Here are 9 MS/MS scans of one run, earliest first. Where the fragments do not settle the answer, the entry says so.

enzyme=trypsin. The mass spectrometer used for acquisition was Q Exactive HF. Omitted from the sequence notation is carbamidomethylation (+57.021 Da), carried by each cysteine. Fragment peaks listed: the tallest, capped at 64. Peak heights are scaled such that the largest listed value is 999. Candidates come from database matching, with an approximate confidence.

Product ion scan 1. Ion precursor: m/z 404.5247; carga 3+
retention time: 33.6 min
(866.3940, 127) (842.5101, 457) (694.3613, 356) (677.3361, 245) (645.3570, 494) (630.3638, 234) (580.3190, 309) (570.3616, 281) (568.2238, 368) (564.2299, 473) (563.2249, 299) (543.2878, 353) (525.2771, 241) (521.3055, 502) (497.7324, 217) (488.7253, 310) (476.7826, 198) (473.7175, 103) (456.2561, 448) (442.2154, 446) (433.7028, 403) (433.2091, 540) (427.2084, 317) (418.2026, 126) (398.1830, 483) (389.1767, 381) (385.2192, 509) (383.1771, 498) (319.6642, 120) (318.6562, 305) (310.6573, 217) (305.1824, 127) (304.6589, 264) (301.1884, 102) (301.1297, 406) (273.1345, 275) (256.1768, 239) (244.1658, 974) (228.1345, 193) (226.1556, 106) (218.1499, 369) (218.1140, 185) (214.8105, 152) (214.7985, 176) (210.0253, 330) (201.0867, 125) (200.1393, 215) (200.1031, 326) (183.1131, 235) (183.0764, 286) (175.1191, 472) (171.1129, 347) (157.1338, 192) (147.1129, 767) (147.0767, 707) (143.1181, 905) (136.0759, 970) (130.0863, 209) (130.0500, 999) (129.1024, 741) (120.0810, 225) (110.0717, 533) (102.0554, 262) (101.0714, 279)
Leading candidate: RVEASVEAQAQ with an aluminium ion in place of three protons (+23.958 Da) (unlocalised) (very likely)
Matched peaks: y_1 at 147.08 | y_2 at 218.11 | b_2 at 256.18 | b_3 at 385.22 | b_4 at 456.26 | b_5 at 543.29 | b_7 2+ at 398.18 | b_8 at 866.39 | b_8 2+ at 433.70 | b_9 2+ at 497.73 | y_1-NH3 at 130.05 | y_2-H2O at 200.10 | y_2-NH3 at 201.09 | b_2-NH3 2+ at 120.08 | b_5-H2O at 525.28 | b_7-H2O 2+ at 389.18 | b_9-H2O 2+ at 488.73 | immonium Q at 101.07 | immonium E at 102.06

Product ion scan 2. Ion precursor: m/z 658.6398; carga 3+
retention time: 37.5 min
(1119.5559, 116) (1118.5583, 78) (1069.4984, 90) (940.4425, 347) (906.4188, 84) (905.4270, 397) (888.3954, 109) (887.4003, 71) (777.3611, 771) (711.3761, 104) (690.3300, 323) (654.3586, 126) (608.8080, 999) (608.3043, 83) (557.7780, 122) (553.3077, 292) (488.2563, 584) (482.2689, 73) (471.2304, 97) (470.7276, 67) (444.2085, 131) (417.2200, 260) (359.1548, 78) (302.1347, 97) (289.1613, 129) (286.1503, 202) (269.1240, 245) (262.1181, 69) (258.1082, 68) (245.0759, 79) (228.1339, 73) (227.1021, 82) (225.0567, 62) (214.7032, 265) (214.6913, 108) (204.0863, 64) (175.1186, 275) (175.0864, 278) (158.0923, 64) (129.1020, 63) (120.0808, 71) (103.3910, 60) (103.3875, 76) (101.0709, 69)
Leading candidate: ERPVATGNDEQSW[Oxidation]AQNR (very likely)
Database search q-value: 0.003
Matched peaks: y_1 at 175.12 | y_2 at 289.16 | y_3 at 417.22 | y_4 at 488.26 | y_5 at 690.33 | y_6 at 777.36 | y_7 at 905.43 | b_2 at 286.15 | b_4 at 482.27 | b_5 at 553.31 | b_6 at 654.36 | b_7 at 711.38 | b_9 at 940.44 | b_9 2+ at 470.73 | b_10 at 1069.50 | y_1-NH3 at 158.09 | y_4-NH3 at 471.23 | y_7-NH3 at 888.40 | y_7-H2O 2+ at 444.21 | b_2-NH3 at 269.12 | internal DE at 245.08 | internal EQ at 258.11 | immonium Q at 101.07

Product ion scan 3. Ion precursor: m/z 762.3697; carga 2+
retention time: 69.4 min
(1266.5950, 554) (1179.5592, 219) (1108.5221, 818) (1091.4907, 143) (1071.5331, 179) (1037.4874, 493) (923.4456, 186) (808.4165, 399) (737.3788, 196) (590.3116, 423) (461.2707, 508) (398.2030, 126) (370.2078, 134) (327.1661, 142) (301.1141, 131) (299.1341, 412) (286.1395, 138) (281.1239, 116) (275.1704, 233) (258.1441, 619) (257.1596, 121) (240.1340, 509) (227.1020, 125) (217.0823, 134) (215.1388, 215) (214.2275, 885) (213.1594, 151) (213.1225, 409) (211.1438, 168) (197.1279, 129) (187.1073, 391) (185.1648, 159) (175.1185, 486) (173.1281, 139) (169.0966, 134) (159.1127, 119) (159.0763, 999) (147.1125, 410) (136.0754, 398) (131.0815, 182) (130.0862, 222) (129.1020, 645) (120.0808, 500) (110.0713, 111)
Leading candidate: SAVSAANN[Deamidated]AFESVQK (near certain)
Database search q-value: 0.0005
Matched peaks: y_1 at 147.11 | y_2 at 275.17 | y_4 at 461.27 | y_5 at 590.31 | y_6 at 737.38 | y_7 at 808.42 | y_8 at 923.45 | y_9 at 1037.49 | y_10 at 1108.52 | y_11 at 1179.56 | y_12 at 1266.60 | b_2 at 159.08 | b_3 at 258.14 | y_1-H2O at 129.10 | y_1-NH3 at 130.09 | y_2-H2O at 257.16 | y_10-NH3 at 1091.49 | b_3-H2O at 240.13 | b_4-H2O at 327.17 | b_5-H2O at 398.20 | a_2 at 131.08 | internal VS-CO at 159.11 | internal VS-H2O at 169.10 | internal VS at 187.11 | internal ES at 217.08 | internal ANN[Deamidated] at 301.11 | immonium F at 120.08

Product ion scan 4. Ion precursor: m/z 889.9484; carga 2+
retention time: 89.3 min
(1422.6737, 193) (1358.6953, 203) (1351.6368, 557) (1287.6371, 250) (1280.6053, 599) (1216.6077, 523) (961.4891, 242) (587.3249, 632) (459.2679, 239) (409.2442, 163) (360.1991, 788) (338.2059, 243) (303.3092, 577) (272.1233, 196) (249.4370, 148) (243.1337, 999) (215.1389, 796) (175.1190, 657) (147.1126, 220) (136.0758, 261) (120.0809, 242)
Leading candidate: ELIAAGDFM[Oxidation]QVQVGQR isolated at M+1 (near certain)
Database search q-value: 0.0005
Matched peaks: y_1 at 175.12 | y_3 at 360.20 | y_4 at 459.27 | y_5 at 587.32 | y_8 at 961.49 | y_11 at 1280.61 | y_12 at 1351.64 | y_13 at 1422.67 | b_2 at 243.13 | y_11-CH4SO at 1216.61 | y_12-CH4SO at 1287.64 | b_3-H2O at 338.21 | b_4-H2O at 409.24 | a_2 at 215.14 | immonium F at 120.08

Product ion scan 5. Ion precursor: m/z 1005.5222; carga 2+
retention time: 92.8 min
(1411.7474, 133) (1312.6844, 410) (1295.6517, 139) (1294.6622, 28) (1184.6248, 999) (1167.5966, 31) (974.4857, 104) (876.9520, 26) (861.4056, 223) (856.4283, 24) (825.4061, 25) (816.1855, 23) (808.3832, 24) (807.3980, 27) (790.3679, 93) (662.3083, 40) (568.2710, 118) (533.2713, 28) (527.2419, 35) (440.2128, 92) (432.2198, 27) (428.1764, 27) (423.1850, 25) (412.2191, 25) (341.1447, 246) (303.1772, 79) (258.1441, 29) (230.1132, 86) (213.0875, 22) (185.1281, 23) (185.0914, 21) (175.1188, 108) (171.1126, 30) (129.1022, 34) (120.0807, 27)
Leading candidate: GLSPDQVQPLLAQETEQR isolated at M+1 (near certain)
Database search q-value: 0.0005
Matched peaks: y_1 at 175.12 | y_2 at 303.18 | y_3 at 432.22 | y_4 at 533.27 | y_5 at 662.31 | y_6 at 790.37 | y_7 at 861.41 | y_8 at 974.49 | y_10 at 1184.62 | y_11 at 1312.68 | y_12 at 1411.75 | b_2 at 171.11 | b_3 at 258.14 | b_8 at 825.41 | y_10-NH3 at 1167.60 | y_11-H2O at 1294.66 | y_11-NH3 at 1295.65 | b_8-H2O at 807.40 | b_8-NH3 at 808.38 | internal SP at 185.09 | internal LA at 185.13 | internal PD at 213.09 | internal PDQ at 341.14 | internal SPDQ at 428.18 | internal PDQV at 440.21 | internal PDQVQ at 568.27

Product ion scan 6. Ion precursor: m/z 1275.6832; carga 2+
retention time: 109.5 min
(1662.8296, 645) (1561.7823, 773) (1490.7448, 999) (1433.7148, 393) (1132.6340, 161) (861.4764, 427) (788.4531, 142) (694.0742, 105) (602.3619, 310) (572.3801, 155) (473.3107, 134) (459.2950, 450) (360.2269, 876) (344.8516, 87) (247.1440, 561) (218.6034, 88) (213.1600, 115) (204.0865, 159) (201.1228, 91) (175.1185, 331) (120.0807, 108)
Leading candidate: VFIVLTDVTAGGN[Deamidated]ESAITSAGASLVR isolated at M+1 (very likely)
From protein: Hemicentin-1 (HMCN1, A0A2B4SKM3)
Matched peaks: y_1 at 175.12 | y_6 at 602.36 | y_9 at 861.48 | y_12 at 1132.63 | y_15 at 1433.71 | y_16 at 1490.74 | y_17 at 1561.78 | y_18 at 1662.83 | b_2 at 247.14 | b_3 at 360.23 | b_4 at 459.30 | b_5 at 572.38 | b_7 at 788.45 | internal VT at 201.12 | internal IV at 213.16 | internal FIVL at 473.31 | immonium F at 120.08

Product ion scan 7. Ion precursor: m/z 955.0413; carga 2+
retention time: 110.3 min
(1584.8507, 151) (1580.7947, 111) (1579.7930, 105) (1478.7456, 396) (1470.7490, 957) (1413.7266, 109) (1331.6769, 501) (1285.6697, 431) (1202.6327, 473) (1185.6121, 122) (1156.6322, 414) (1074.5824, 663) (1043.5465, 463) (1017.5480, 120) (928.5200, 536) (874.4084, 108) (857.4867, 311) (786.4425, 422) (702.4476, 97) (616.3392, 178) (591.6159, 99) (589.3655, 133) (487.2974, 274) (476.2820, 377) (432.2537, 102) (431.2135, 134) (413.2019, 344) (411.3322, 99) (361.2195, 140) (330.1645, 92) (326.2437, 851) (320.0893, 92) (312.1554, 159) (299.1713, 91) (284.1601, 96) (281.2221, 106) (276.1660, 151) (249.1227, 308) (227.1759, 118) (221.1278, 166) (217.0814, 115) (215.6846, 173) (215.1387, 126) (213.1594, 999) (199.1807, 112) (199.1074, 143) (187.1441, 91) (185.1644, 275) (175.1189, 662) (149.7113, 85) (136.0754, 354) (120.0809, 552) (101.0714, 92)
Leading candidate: no reliable match

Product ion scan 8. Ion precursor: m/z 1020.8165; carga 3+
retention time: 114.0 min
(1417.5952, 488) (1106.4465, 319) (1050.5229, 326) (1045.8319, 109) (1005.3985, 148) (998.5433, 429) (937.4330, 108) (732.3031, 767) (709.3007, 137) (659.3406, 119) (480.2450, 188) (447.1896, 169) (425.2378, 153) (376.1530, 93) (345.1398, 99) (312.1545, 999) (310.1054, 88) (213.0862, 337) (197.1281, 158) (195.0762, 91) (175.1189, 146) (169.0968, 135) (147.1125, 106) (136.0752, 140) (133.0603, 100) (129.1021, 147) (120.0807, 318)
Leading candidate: M[Oxidation]LDAVIDYLPAPVDIPDVTGTDPDDEEK isolated at M+1 (very likely)
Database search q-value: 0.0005
Matched peaks: y_1 at 147.11 | y_6 at 732.30 | y_9 at 1005.40 | y_10 at 1106.45 | y_13 at 1417.60 | y_13 2+ at 709.30 | b_3 at 376.15 | b_4 at 447.19 | b_6 at 659.34 | b_8 at 937.43 | b_9 at 1050.52 | y_1-H2O at 129.10 | b_2-CH4SO at 197.13 | b_3-CH4SO at 312.15 | internal PA at 169.10 | internal PD at 213.09 | internal PVDI at 425.24 | internal PAPVD at 480.25 | immonium Y at 136.08

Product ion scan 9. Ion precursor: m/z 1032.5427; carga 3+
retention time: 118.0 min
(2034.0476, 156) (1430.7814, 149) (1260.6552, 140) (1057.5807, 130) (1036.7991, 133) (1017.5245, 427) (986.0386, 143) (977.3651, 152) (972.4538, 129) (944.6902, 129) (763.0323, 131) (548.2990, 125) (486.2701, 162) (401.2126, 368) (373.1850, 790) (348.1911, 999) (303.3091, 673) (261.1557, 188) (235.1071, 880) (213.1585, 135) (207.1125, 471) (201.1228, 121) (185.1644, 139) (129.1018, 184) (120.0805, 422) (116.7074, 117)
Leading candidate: SFLVEPFQIPSGSM[Oxidation]KPTLDVGDFILVNK isolated at M+1 (toss-up) or SFLVEPFQ[Deamidated]IPSGSM[Oxidation]KPTLDVGDFILVNK (long shot)
Matched peaks under the best match: y_2 at 261.16 | y_13 at 1430.78 | y_19 at 2034.05 | y_19 2+ at 1017.52 | b_2 at 235.11 | b_3 at 348.19 | y_1-H2O at 129.10 | a_2 at 207.11 | internal LV-CO at 185.16 | internal LV at 213.16 | internal PFQ at 373.19 | internal PFQI at 486.27 | immonium F at 120.08